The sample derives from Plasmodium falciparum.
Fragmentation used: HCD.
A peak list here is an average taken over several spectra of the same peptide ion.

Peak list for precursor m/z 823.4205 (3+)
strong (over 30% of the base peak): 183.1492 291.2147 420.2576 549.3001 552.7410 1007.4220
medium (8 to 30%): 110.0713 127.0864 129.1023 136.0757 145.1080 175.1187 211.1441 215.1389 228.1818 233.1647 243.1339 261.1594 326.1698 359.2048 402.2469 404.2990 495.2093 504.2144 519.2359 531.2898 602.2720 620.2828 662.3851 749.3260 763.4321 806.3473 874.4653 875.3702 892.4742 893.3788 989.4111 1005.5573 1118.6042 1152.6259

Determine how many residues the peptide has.
Number of residues: 19.

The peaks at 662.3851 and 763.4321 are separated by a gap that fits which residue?
gap=101.0470; residue=threonine (T); residue mass=101.0477

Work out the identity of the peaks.
- 291.21: y1 +K(+144.10)
- 420.26: y2 +E
- 549.30: y3 +E
- 662.39: y4 +I
- 763.43: y5 +T
- 892.47: y6 +E
- 1005.56: y7 +L
- 1152.63: y8 +F
- 359.20: b2 +(+144.10)-DV
- 519.24: b3 +C(+57.02)
- 620.28: b4 +T
- 749.33: b5 +E
- 806.35: b6 +G
- 893.38: b7 +S
- 1007.42: b8 +N
- 402.25: y2-H2O
- 531.29: y3-H2O
- 874.47: y6-H2O
- 602.27: b4-H2O
- 875.37: b7-H2O
- 989.41: b8-H2O
- 183.15: int. PL-CO
- 211.14: int. PL
- 215.14: int. TI
- 233.16: int. FL-CO
- 243.13: int. LE
- 261.16: int. FL
- 145.11: cleaved tag

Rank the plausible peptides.
1. (+144.10)-DVC(+57.02)TEGSNPLVFLETIEEK(+144.10) | 99%

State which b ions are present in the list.
b2, b3, b4, b5, b6, b7 and b8.